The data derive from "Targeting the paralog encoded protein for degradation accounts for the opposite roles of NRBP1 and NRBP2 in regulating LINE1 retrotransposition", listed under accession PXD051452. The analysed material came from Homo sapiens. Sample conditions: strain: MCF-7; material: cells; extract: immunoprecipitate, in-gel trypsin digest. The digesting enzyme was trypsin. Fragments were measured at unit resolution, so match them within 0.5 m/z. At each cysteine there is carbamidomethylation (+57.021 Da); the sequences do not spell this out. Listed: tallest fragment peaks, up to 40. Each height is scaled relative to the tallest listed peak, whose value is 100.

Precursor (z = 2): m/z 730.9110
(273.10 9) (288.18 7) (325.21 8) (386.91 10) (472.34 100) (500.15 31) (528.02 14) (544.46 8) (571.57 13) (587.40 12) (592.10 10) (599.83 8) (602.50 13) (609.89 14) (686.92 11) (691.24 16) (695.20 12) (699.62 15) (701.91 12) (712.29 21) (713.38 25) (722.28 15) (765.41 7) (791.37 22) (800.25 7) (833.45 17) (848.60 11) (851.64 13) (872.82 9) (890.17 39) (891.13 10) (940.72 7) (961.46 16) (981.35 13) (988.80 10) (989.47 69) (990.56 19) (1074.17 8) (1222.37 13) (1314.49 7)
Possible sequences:
1. [Delta:H(2)C(2)]-FNVLQYVVPEVK (probable)
Mods: an acetaldehyde adduct on the N-terminus; Monoisotopic mass: 1459.8075 Da; Error: -0.0 ppm; Intensity explained: 53%; Bonds covered: 8 of 11; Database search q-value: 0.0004; Neutral mass: 1459.807 Da; Order not shown by the fragments: F1-N2, P9-V11
Assigned peaks: 288.18 [b(2)]; 386.91 [b(3)]; 472.34 [y(4)]; 500.15 [b(4)]; 587.40 [y(10)^2]; 791.37 [b(6)]; 833.45 [y(7)]; 890.17 [b(7)]; 891.13 [b(7) isotope]; 961.46 [y(8)]; 989.47 [b(8)]; 990.56 [b(8) isotope]; 1314.49 [b(11)]